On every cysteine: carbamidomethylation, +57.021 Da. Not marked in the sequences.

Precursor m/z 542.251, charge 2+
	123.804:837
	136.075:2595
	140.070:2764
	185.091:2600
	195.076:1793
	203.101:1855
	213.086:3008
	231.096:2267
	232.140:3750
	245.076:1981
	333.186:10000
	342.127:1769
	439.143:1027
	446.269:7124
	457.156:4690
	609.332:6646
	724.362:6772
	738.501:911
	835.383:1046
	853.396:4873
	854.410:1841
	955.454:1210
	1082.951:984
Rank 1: ETEDYITGR
Confidence in the match: very strong
Close rivals: none in contention
Chemical formula: C45H70N12O19
Share of listed intensity explained: 81%
Cleavages seen: 6 of 8
Matched peaks:
* 136.08 = imm(Y)
* 203.10 = a2
* 213.09 = b2-H2O
* 231.10 = b2
* 232.14 = y2
* 245.08 = internal-ED
* 333.19 = y3
* 342.13 = b3-H2O
* 446.27 = y4
* 457.16 = b4-H2O
* 609.33 = y5
* 724.36 = y6
* 835.38 = y7-H2O
* 853.40 = y7

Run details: Digested with trypsin. The spectra come from Orbitrap Exploris 480, and fragmentation was by HCD.